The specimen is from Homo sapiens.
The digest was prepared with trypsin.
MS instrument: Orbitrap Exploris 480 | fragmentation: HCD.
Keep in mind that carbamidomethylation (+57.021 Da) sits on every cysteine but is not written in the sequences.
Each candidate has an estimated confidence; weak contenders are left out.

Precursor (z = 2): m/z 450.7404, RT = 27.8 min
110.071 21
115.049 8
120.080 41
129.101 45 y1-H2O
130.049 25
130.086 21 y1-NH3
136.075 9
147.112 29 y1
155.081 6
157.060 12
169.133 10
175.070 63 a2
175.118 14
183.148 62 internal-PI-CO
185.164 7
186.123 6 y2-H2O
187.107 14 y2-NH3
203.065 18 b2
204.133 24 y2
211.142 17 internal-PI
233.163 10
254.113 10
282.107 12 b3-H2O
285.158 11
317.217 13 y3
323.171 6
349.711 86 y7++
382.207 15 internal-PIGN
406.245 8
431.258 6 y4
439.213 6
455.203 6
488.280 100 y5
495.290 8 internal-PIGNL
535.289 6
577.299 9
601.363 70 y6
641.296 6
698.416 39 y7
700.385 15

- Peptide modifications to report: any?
  No, there is none to report.

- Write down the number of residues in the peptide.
  Its length is 9 residues.

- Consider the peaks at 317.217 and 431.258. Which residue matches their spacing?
  Gap 114.041: asparagine (N), residue mass 114.043.

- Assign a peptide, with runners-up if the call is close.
  DSPIGNLGK (0.99)

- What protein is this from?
  Microtubule cross-linking factor 1 (MTCL1, Q9Y4B5), residues 922 to 930.

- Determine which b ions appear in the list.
  b2.

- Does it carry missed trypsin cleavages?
  No site was missed.

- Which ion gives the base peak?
  The peak at m/z 488.280 belongs to y5, i.e. the last 5 residues (GNLGK), charge 1+.